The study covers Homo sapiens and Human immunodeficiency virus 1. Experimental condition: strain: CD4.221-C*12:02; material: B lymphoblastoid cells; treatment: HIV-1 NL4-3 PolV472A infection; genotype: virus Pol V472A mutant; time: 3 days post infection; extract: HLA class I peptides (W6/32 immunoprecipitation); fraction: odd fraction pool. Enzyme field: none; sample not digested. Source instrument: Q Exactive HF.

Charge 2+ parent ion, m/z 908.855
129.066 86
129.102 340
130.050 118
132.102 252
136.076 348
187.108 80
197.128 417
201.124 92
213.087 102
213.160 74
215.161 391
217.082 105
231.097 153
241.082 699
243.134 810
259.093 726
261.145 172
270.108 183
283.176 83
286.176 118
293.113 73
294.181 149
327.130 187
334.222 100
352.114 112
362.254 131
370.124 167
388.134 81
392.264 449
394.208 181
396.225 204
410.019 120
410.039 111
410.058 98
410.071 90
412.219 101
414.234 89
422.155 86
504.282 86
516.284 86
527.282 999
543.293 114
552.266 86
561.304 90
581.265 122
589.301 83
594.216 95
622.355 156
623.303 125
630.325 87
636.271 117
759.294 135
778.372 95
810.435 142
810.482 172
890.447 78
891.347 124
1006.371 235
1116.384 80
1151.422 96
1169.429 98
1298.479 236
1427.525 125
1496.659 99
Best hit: GPGDTSNFDDYEEEEI 0.99
Mods: none; Calculated monoisotopic mass: 1815.6959 Da; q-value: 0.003; Source protein: cAMP-dependent protein kinase catalytic subunit alpha (PRKACA, P17612); Location: 321-336
Explained peaks: y1 = 132.102 | immonium Y = 136.076 | y2-H2O = 243.134 | y2 = 261.145 | int PGD = 270.108 | b4 = 327.130 | int EEE-H2O = 370.124 | int EEE = 388.134 | int YEE = 422.155 | b8-NH3 = 759.294 | b9 = 891.347 | b10 = 1006.371 | b11-H2O = 1151.422 | b11 = 1169.429 | b12 = 1298.479 | b13 = 1427.525